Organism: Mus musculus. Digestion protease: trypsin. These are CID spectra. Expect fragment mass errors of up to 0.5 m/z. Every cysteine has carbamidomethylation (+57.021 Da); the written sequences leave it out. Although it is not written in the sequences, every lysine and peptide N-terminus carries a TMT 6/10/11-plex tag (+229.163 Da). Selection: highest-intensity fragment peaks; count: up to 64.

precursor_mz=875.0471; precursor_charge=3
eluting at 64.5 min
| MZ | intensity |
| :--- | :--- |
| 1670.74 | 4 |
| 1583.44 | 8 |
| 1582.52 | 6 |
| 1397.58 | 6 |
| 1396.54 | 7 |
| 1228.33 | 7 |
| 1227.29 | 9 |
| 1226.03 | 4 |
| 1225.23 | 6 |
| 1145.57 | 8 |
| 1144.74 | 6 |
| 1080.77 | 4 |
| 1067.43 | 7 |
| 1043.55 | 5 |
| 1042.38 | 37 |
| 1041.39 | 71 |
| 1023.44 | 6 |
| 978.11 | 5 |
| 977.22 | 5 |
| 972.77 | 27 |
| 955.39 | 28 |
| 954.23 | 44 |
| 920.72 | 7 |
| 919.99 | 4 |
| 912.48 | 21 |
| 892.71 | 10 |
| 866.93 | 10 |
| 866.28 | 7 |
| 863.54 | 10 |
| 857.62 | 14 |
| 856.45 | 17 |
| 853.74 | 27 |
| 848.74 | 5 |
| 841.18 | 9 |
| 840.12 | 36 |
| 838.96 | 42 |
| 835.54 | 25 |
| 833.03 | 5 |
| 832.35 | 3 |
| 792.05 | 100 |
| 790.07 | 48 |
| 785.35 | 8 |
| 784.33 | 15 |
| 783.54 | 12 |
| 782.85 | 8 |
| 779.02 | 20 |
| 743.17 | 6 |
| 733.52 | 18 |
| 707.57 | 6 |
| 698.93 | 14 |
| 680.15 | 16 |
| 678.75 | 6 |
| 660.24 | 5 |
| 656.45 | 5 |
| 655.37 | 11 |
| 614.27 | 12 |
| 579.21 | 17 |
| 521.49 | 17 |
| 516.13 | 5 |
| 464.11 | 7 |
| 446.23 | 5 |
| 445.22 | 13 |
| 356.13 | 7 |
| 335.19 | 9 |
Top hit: SQPLEQEPEECINCTDECR - confident, 99%
Modified residues: only the fixed ones
Share of listed intensity explained: 61%
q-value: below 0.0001
Protein: Protocadherin 17 (Pcdh17, Q5HZI5)
Precursor neutral mass: 2622.119 Da
Order not fixed by the main ion series: S1-Q2, P3-L4
Ion assignments: 335.19 [y(2)] | 445.22 [b(2)] | 446.23 [b(2) isotope] | 464.11 [y(3)] | 521.49 [b(7)(2+)] | 579.21 [y(4)] | 614.27 [y(9)(2+)] | 655.37 [b(4)] | 656.45 [b(4) isotope] | 678.75 [y(10)(2+)] | 680.15 [y(5)] | 698.93 [b(10)(2+)] | 743.17 [y(11)(2+)] | 779.02 [b(11)(2+)] | 782.85 [y(12)-H2O(2+)] | 784.33 [b(5)] | 785.35 [b(5) isotope] | 792.05 [y(12)(2+)] | 835.54 [b(12)(2+)] | 856.45 [y(13)(2+)] | 892.71 [b(13)(2+)] | 912.48 [b(6)] | 954.23 [y(7)] | 955.39 [y(7) isotope] | 972.77 [b(14)(2+)] | 1041.39 [b(7) or y(16)(2+)] | 1067.43 [y(8)] | 1225.23 [b(18)(2+)] | 1227.29 [y(9)] | 1228.33 [y(9) isotope] | 1396.54 [b(10)] | 1397.58 [b(10) isotope] | 1582.52 [y(12)]